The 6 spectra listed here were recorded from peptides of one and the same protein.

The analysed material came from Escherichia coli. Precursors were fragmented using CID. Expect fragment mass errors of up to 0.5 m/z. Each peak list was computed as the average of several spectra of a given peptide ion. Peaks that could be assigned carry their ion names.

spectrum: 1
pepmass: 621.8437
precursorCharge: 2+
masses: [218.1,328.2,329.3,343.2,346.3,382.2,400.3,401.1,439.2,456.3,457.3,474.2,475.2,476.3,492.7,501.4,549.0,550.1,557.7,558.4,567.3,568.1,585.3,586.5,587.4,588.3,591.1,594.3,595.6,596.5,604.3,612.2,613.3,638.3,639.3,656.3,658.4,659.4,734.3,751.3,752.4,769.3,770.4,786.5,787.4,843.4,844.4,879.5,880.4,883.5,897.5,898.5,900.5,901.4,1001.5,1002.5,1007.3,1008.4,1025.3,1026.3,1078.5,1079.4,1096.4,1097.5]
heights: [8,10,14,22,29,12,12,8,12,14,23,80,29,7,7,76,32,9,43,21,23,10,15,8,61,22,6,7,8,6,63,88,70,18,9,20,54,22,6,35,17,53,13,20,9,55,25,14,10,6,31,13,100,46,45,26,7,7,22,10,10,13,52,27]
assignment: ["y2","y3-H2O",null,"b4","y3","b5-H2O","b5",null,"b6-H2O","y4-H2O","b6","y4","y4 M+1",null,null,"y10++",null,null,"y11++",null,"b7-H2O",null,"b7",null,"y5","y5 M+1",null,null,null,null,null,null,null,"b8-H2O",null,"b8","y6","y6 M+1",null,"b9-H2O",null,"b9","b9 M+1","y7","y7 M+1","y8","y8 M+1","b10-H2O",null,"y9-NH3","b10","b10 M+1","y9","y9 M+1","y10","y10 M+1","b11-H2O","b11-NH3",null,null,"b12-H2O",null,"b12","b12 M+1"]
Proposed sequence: GALTGGQALQQAK
Certainty: secure, 99%
Runners-up: -

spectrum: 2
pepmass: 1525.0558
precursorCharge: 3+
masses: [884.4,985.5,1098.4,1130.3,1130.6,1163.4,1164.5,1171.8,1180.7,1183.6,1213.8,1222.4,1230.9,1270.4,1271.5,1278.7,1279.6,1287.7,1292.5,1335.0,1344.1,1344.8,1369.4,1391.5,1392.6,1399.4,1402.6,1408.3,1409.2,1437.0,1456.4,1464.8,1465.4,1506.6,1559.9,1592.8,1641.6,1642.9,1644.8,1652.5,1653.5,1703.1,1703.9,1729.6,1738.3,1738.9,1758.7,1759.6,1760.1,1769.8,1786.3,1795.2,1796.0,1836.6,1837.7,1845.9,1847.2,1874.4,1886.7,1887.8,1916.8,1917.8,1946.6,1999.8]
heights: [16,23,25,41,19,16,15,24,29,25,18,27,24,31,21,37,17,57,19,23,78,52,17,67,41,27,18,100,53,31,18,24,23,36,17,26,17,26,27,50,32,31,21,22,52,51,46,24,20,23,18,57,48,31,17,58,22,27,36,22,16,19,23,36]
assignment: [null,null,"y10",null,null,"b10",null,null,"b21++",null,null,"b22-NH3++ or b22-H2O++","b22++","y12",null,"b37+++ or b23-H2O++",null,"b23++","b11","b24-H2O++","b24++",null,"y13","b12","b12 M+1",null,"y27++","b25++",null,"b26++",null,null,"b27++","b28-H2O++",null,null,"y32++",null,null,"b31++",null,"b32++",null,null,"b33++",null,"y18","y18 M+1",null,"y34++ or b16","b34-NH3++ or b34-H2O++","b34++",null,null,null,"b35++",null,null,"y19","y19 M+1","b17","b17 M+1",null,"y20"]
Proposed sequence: DGYTFVSHQQEVGTGYFDKVTTIIQGGTSSVTALTGSTEESQF
Certainty: secure, 99%
Runners-up: -

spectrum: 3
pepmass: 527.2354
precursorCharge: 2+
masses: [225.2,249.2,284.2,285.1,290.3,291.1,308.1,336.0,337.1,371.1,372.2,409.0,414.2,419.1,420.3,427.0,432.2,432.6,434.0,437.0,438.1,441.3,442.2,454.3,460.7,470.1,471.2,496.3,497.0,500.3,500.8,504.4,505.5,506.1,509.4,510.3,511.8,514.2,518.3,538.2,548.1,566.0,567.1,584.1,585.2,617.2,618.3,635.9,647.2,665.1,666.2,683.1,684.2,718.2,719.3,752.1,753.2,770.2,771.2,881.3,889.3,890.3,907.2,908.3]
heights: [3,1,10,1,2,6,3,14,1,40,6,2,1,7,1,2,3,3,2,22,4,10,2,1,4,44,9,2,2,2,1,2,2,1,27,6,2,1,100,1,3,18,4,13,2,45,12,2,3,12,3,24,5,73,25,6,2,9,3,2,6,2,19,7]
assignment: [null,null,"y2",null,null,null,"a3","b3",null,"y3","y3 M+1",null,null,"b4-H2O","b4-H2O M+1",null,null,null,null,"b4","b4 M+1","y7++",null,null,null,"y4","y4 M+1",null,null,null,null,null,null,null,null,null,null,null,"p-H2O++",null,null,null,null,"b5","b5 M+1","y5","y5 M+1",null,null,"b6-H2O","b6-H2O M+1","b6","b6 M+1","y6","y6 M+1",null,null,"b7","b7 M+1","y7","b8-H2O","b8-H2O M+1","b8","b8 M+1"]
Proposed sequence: DGYTFVSHQ
Certainty: secure, 99%
Runners-up: -

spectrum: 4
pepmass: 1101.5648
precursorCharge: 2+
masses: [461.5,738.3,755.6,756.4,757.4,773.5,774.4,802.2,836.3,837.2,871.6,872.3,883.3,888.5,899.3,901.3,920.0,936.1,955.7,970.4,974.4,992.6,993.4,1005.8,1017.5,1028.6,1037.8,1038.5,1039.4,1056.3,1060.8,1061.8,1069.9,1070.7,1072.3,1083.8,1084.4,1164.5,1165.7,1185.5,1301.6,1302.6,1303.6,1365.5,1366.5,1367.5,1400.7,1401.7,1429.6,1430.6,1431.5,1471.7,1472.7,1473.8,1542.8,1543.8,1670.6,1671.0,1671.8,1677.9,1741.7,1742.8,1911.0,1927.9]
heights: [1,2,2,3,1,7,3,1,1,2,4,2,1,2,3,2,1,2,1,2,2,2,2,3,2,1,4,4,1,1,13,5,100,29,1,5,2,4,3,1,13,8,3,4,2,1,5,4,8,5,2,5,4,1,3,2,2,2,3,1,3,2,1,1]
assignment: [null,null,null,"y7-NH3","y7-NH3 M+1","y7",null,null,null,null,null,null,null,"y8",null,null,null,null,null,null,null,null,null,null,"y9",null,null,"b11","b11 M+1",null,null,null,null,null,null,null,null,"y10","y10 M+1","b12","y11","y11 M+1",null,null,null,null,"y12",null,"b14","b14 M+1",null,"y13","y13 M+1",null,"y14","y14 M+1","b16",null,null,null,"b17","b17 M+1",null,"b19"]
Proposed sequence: AM(ox)IEAGAAAVHFEDQLASVKK
Certainty: secure, 99%
Runners-up: -

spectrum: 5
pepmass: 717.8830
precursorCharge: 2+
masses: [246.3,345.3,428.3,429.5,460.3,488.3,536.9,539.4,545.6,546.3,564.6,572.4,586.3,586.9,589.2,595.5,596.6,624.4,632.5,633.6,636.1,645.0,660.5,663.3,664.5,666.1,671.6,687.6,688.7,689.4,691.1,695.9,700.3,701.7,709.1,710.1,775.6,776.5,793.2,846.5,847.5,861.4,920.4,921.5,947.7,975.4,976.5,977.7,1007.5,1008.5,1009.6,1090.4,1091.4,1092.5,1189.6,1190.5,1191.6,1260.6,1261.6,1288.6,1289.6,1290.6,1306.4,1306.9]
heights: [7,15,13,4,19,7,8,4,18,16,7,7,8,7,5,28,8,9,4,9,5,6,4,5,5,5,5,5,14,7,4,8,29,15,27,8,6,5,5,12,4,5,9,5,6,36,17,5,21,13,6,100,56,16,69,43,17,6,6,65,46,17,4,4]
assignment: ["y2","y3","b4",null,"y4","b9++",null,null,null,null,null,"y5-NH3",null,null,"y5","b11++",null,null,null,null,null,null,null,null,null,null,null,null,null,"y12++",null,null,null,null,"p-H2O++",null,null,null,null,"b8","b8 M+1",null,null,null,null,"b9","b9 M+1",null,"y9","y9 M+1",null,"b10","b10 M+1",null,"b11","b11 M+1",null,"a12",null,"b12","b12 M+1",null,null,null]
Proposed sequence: GITRPYSAEDVVK
Certainty: secure, 99%
Runners-up: -

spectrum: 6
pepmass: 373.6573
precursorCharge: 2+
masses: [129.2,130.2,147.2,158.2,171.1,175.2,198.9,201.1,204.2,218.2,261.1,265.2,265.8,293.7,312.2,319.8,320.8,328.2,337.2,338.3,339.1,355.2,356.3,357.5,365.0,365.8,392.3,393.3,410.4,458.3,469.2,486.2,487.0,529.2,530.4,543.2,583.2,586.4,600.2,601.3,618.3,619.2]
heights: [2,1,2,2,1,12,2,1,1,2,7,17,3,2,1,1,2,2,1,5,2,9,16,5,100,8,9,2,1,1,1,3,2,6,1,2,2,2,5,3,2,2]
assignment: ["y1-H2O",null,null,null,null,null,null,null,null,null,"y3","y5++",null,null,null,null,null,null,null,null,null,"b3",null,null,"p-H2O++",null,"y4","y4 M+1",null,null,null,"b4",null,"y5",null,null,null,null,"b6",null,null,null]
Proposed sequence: C(cam)GHMGGK
Certainty: secure, 99%
Runners-up: -

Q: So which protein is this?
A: Isocitrate lyase (aceA, P0A9G6).

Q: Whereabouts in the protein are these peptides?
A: GITRPYSAEDVVK (22-34), GALTGGQALQQAK (70-82), AMIEAGAAAVHFEDQLASVKK (174-194), CGHMGGK (195-201), DGYTFVSHQ (392-400), DGYTFVSHQQEVGTGYFDKVTTIIQGGTSSVTALTGSTEESQF (392-434).

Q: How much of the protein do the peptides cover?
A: 97 of 434 residues, which is 22%.